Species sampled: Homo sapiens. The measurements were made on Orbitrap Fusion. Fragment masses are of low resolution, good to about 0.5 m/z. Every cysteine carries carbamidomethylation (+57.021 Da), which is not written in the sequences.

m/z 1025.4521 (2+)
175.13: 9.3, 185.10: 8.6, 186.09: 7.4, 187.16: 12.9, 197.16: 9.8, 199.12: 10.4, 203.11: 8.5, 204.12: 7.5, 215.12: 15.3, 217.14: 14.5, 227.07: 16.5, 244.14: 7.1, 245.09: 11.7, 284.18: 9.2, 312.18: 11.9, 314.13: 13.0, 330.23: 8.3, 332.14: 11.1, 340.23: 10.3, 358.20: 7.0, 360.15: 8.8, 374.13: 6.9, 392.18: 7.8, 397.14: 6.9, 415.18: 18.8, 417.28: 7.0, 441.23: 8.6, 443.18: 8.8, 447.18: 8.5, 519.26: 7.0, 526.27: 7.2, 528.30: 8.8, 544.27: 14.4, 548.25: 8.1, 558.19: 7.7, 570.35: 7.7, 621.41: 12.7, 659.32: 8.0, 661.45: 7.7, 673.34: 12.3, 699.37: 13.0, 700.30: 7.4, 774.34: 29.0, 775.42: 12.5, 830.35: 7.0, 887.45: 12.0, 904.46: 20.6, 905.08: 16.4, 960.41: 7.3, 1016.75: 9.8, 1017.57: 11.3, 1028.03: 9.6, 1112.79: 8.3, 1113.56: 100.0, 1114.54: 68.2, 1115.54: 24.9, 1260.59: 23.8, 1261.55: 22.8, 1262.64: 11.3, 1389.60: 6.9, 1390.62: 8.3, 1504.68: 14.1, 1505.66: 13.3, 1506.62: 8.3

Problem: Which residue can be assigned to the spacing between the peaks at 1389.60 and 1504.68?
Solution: The distance between the peaks is 115.08, which fits the residue mass of aspartate (D), 115.03.

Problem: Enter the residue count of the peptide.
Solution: 17 amino acid residues.

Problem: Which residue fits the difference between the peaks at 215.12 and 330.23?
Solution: The difference is 115.11, which corresponds to aspartate (D), residue mass 115.03.

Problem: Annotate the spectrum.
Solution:
- y2 +EK[Label:13C(6)15N(2)], 284.18
- y3 +M, 415.18
- y4 +E, 544.27
- y5 +E, 673.34
- y6 +T, 774.34
- y7 +I, 887.45
- y9 +PE, 1113.56
- y10 +F, 1260.59
- y11 +E, 1389.60
- y12 +D, 1504.68
- b2 +LT, 215.12
- b3 +D, 330.23
- b4 +S, 417.28
- b6 +ED, 661.45
- y3-H2O, 397.14
- y4-H2O, 526.27
- b2-H2O, 197.16
- b3-H2O, 312.18
- b5-H2O, 528.30
- a2, 187.16
- p-H2O²⁺, 1016.75
- y6+i, 775.42
- y9+i, 1114.54
- y10+i, 1261.55
- y12+i, 1505.66

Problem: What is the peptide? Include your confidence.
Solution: LTDSEDEFPEITEEMEK[Label:13C(6)15N(2)] (confidence 99%)

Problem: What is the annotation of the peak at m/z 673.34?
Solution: The ion y5 accounts for m/z 673.34: the last 5 residues (EEMEK), charge 1+.